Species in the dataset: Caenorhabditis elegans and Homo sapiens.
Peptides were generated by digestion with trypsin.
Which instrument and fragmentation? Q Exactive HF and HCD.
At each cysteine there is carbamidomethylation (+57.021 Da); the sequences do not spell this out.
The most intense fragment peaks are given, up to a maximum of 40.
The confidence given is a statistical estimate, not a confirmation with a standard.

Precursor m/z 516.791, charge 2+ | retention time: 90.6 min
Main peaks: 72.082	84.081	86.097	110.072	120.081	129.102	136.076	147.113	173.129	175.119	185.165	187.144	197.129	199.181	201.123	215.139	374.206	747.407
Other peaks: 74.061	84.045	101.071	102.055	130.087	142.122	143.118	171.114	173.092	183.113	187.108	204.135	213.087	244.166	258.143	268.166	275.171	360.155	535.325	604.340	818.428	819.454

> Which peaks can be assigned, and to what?
74.061 = T immonium, 84.045 = Q-NH3 immonium, 84.081 = K-NH3 immonium, 86.097 = L/I immonium, 101.071 = Q immonium, 120.081 = F immonium, 129.102 = y1-H2O, 130.087 = y1-NH3, 147.113 = y1, 173.092 = int TA, 187.144 = a2, 197.129 = b2-H2O, 213.087 = int PD, 215.139 = b2, 258.143 = y2-NH3, 268.166 = y4^2, 275.171 = y2, 360.155 = int PDF, 374.206 = y6^2, 535.325 = y4, 747.407 = y6

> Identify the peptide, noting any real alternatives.
LTAPDFIQK
Probability correct: 0.98

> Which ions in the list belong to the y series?
y1, y2, y4 and y6.

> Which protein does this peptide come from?
CCR4-NOT transcription complex subunit 11 (ntl-11, Q9NA34, Caenorhabditis elegans), residues 170 to 178.